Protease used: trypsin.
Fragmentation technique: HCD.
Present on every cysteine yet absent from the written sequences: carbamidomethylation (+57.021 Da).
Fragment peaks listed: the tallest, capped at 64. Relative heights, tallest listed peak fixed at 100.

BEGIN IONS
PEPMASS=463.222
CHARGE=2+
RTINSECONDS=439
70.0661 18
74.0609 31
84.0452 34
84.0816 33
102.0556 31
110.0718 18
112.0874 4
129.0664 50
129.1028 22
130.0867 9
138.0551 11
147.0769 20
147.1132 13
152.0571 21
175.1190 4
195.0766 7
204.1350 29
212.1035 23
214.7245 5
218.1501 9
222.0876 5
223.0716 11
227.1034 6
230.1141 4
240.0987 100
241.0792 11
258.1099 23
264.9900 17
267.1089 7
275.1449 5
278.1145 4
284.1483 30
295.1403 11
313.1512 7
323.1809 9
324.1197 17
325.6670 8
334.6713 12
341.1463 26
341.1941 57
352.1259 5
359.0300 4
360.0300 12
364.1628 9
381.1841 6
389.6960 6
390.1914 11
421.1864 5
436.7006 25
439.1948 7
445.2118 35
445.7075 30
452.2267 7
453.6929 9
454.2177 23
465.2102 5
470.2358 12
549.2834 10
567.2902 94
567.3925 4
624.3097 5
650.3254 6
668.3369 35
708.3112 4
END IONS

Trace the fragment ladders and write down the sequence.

Precursor m/z = 463.222, charge = 2+, neutral mass = 924.429 Da.

Here is the y series, read from the C-terminus and starting from water plus a proton (19.018):
y1 147.1132: +128.0954 = K
y2 204.1350: +57.0218 = G
y3 341.1941: +137.0591 = H
y4 470.2358: +129.0417 = E
y5 567.2902: +97.0544 = P
y6 668.3369: +101.0467 = T
Mass difference, last y ion to MH+: 257.10 = tentatively A + W, or C(+57.02) + P, or E + Q, order unknown

What the steps support is <gap 257.10>TPEHGK; they leave the rest open.

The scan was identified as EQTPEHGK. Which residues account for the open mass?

Gap 257.10 -> EQ (257.101)
Whole peptide: calculated 924.430 Da, measured 924.429.

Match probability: 99%
Peak labels: 240.10 -> b2-H2O, 567.29 -> y5, 341.19 -> y3, 668.34 -> y6, 84.05 -> imm E-H2O, 84.08 -> imm K-NH3, 74.06 -> imm T, 102.06 -> a1, 284.15 -> y5 2+, 204.14 -> y2, 341.15 -> b3-H2O, 454.22 -> precursor-H2O 2+, 258.11 -> b2, 129.10 -> y1-H2O, 110.07 -> imm H, 70.07 -> imm P, 147.11 -> y1, 470.24 -> y4, 334.67 -> y6 2+, 390.19 -> y7-NH3 2+, 241.08 -> b2-NH3, 549.28 -> y5-H2O, 364.16 -> internal PEH, 130.09 -> y1-NH3, 323.18 -> y3-H2O, 325.67 -> y6-H2O 2+, 267.11 -> internal EH, 452.23 -> y4-H2O, 389.70 -> y7-H2O 2+, 650.33 -> y6-H2O, 227.10 -> internal PE, 465.21 -> internal TPEH, 275.14 -> y5-H2O 2+, 421.19 -> internal PEHG, 230.11 -> a2